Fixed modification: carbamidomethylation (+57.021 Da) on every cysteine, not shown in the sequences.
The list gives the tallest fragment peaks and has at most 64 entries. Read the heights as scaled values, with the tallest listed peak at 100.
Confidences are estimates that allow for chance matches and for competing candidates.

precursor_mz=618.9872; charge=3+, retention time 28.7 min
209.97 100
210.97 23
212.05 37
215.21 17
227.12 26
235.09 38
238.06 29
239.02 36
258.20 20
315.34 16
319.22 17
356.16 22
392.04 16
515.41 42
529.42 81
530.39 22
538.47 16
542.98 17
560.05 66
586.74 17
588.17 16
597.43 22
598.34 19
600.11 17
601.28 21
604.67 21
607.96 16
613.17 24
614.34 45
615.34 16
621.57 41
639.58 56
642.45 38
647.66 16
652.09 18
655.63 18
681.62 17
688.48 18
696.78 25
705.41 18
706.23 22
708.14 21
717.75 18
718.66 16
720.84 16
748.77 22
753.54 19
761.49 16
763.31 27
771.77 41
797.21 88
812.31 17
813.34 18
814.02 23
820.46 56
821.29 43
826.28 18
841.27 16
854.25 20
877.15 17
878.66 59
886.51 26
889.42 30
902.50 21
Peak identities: [(529.42, "y_5"), (614.34, "b_5"), (621.57, "y_11²⁺"), (642.45, "y_6"), (886.51, "y_8"), (530.39, "y_5 isotope"), (319.22, "y_3"), (542.98, "b_9²⁺"), (615.34, "b_5 isotope")]
Leading candidate: WKADIPEEDELPITAK
Probability correct: 99%
Elemental formula: C84H131N19O28; Mass error: -0.7 ppm; Bond coverage: 6 of 15; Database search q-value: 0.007; Protein: Uncharacterized protein T09A5.5 (T09A5.5, P45965); Taxon: Caenorhabditis elegans; Precursor neutral mass: 1853.940 Da; Order not fixed by the main ion series: W1-I5, P6-E8, P12-I13, T14-K16

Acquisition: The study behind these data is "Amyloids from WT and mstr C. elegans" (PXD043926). The sample is from Caenorhabditis elegans. The sample: strain: N2; genotype: wild type; material: whole worms; time: young adult; extract: amyloid enrichment (water-recovered, NaCl-precipitated insoluble fraction). Digest: trypsin. Mass spectrometer: Orbitrap Fusion Lumos. Fragmentation method: HCD. Fragment tolerance: 0.5 m/z.